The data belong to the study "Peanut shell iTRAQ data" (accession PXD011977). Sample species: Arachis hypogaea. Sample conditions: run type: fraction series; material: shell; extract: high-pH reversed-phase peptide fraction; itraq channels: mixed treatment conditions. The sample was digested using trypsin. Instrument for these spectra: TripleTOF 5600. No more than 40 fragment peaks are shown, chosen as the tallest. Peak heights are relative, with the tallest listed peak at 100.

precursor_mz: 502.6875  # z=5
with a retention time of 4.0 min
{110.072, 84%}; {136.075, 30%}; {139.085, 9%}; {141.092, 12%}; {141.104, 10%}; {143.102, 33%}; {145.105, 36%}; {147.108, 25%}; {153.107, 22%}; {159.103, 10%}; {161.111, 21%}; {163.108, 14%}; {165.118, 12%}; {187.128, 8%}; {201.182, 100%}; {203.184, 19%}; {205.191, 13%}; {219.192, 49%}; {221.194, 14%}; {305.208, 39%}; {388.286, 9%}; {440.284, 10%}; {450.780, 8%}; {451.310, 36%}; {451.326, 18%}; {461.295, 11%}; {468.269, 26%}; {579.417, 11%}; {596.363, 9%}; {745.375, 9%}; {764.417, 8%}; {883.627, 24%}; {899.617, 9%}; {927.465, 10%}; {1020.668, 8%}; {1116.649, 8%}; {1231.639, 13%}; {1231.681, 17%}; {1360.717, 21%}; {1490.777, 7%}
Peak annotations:
y1 451.326
y2 883.627
y3 1020.668
b1 468.269
b4 1116.649
b5 1231.681
b6 1360.717
b7^2 745.375
a1 440.284
imm(H) 110.072
imm(Y) 136.075
Top hit: (itraq8)-YK(itraq8)SEDEEHK(itraq8)K(itraq8) (0.99)
Mods: an iTRAQ 8-plex tag on the N-terminus, an iTRAQ 8-plex tag on K2, an iTRAQ 8-plex tag on K9 and an iTRAQ 8-plex tag on K10
Calculated mass: 2508.4259 Da
Error: -9.9 ppm
Intensity explained: 31%
Bond coverage: 7 of 9
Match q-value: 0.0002
Residues the ladder does not order: K2-E4